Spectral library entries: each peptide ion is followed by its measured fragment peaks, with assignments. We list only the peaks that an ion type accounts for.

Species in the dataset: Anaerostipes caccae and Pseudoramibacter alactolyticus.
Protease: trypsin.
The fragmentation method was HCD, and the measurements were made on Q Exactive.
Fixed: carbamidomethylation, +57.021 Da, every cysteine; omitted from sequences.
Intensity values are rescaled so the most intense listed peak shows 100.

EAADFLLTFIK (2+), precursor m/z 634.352
102.0557	36	a1
120.0811	100	immonium F
129.1024	30	y1-H2O
130.0868	37	y1-NH3
147.1129	56	y1
173.0923	87	a2
183.0771	44	b2-H2O
187.0715	21	int AD
199.1809	79	int LL-CO
201.0868	51	b2
227.1754	39	int LL
233.1652	17	int FL-CO
235.1071	24	int DF-CO
244.1298	15	a3
249.1231	15	int TF
254.1137	24	b3-H2O
258.1090	15	int AAD
260.1972	41	y2
261.1591	12	int FL
263.1022	24	int DF
272.1248	15	b3
334.1386	12	int ADF
344.1971	14	int LTF-H2O
362.2057	19	int LTF
369.1407	71	b4-H2O
376.1862	14	int DFL
407.2650	32	y3
475.2907	12	int FLLT
508.3130	70	y4
516.2084	25	b5-H2O
621.3984	85	y5
734.4828	81	y6
881.5507	46	y7
Estimated confidence: 99%

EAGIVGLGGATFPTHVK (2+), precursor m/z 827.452
120.0808	11	immonium F
129.1016	17	y1-H2O
147.1111	11	y1
240.0974	10	b3-H2O
258.1075	47	b3
343.1982	44	a4
371.1914	25	b4
581.3367	58	y5
829.4597	21	y7
957.5161	39	y9
1014.5295	93	y10
1127.6101	25	y11
1184.6421	100	y12
1283.7031	61	y13
Estimated confidence: 99%

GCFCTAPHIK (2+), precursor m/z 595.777
84.0812	20	immonium K-NH3
86.0968	33	immonium L/I
110.0713	28	immonium H
120.0809	81	immonium F
129.1021	22	y1-H2O
130.0865	11	y1-NH3
133.0428	12	immonium C(cam)
147.1126	25	y1
169.0965	3	int AP
190.0646	31	a2
207.1241	8	int PH-CO
218.0591	100	b2
223.1551	4	int HI-CO
235.1185	46	int PH
251.1510	9	int HI
260.1960	16	y2
280.1109	15	int CF-CO
306.1552	4	int APH
308.1065	15	int CF
348.2032	11	int PHI
365.1275	13	b3
397.2555	20	y3
407.2024	8	int TAPH
409.1512	3	int FCT
413.7150	5	y7²⁺
419.2389	4	int APHI
487.2513	7	y8²⁺
494.3078	85	y4
565.3445	25	y5
666.3925	48	y6
809.3891	4	y7-NH3
826.4231	58	y7
955.4727	4	y8-H2O
973.4927	53	y8
Estimated confidence: 99%